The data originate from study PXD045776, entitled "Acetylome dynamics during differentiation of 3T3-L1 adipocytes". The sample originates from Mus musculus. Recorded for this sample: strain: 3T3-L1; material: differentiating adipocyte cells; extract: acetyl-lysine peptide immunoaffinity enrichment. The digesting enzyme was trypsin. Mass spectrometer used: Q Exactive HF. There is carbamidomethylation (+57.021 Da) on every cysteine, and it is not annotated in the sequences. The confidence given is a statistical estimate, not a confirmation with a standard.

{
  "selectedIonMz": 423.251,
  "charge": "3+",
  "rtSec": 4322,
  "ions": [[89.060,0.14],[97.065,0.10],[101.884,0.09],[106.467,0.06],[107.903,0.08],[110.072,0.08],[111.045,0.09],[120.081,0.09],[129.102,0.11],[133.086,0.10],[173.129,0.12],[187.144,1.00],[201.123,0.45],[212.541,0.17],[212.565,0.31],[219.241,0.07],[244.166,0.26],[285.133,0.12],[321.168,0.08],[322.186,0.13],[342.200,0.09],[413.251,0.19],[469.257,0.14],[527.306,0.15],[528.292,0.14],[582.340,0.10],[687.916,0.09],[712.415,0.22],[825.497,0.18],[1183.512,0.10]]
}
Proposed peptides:
  TLDILK[Propionyl]HFPK [highly likely, 90%]
Modified residues: propionylation on K6; Matched intensity: 59%; Cleavages seen: 5 of 9; Organism: Mus musculus; Residues the ladder does not order: T1-L2, D3-I4, H7-F8, P9-K10
Fragment matches:
110.072 → immonium H
120.081 → immonium F
129.102 → y1-H2O
187.144 → a2
244.166 → y2
285.133 → int HF
322.186 → int K[Propionyl]H
342.200 → int LDI
413.251 → y6 2+
469.257 → int K[Propionyl]HF
527.306 → y8 2+
528.292 → y4
582.340 → int LK[Propionyl]HF
712.415 → y5
825.497 → y6